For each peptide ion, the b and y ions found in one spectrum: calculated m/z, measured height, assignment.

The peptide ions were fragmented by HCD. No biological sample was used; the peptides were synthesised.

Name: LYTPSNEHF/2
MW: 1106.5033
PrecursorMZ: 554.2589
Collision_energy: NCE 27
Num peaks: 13
166.0863 3 y1
277.1547 57 b2
303.1452 8 y2
365.6614 21 y6^2
378.2024 23 b3
416.1852 33 y7^2
432.1878 2 y3
471.7194 2 b8^2
546.2307 3 y4
633.2627 11 y5
730.3155 100 y6
831.3632 81 y7
994.4265 11 y8

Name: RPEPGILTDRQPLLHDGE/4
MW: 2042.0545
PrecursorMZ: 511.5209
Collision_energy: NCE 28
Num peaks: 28
148.0604 14 y1
240.6319 1 b4^2
254.1611 14 b2
269.1426 3 b5^2
320.1089 1 y3
325.6847 5 b6^2
382.2267 2 b7^2
383.2037 18 b3
390.6980 4 y7^2
427.5458 1 y11^3
432.7505 2 b8^2
457.1678 17 y4
465.2405 3 y12^3
532.7778 7 y9^2
537.2780 94 b5
554.2933 4 y15^3
568.3146 2 b10^2
570.2518 10 y5
590.2913 22 y10^2
632.3439 11 b11^2
640.8151 100 y11^2
650.3621 63 b6
683.3359 1 y6
697.3572 67 y12^2
753.8992 3 y13^2
763.4461 4 b7
780.3887 5 y7
782.4099 5 y14^2

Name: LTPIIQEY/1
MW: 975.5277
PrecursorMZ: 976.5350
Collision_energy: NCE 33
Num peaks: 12
182.0812 63 y1
215.1390 39 b2
311.1237 14 y2
312.1918 92 b3
425.2758 66 b4
439.1823 34 y3
538.3599 15 b5
552.2664 22 y4
665.3505 3 y5
666.4185 6 b6
762.4033 100 y6
795.4611 7 b7

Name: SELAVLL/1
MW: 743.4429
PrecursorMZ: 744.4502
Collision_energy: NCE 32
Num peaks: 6
217.0819 36 b2
245.1860 13 y2
330.1660 84 b3
401.2031 100 b4
500.2715 30 b5
613.3555 5 b6

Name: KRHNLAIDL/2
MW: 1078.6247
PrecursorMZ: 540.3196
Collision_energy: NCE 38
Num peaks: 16
132.1019 19 y1
247.1288 39 y2
268.6562 7 b4^2
285.2033 11 b2
325.1983 49 b5^2
360.2129 3 y3
360.7168 100 b6^2
417.2589 15 b7^2
422.2623 7 b3
474.7723 16 b8^2
536.3052 19 b4
649.3893 26 b5
720.4264 90 b6
833.5104 12 b7
948.5374 13 b8
951.5370 1 y8

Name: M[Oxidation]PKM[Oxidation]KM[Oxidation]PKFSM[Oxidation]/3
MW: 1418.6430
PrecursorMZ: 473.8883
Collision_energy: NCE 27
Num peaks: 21
166.0532 25 y1
245.0954 4 b2
253.0853 8 y2
313.1544 7 y5^2
324.6640 7 b5^2
373.1904 3 b3
386.6721 8 y6^2
398.1817 19 b6^2
400.1537 7 y3
450.7195 2 y7^2
510.7556 4 b8^2
520.2258 2 b4
524.2372 9 y8^2
528.2487 3 y4
588.2847 11 y9^2
625.3014 100 y5
627.8058 21 b10^2
636.8111 39 y10^2
648.3207 35 b5
772.3368 5 y6
795.3561 1 b6

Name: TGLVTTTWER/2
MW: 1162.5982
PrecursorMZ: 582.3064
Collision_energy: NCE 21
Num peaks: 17
159.0764 6 b2
175.1190 3 y1
272.1605 57 b3
304.1616 3 y2
371.2289 35 b4
446.7298 3 y7^2
472.2766 8 b5
490.2408 8 y3
503.2718 10 y8^2
531.7825 2 y9^2
591.2885 13 y4
674.3719 1 b7
692.3362 26 y5
793.3839 100 y6
892.4523 47 y7
1005.5364 4 y8
1062.5579 2 y9

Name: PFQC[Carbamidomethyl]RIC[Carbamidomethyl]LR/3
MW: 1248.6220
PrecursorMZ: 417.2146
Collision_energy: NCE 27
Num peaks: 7
175.1190 2 y1
245.1284 3 b2
439.2284 5 y6^2
448.2337 2 y3
503.2577 42 y7^2
561.3177 2 y4
576.7919 100 y8^2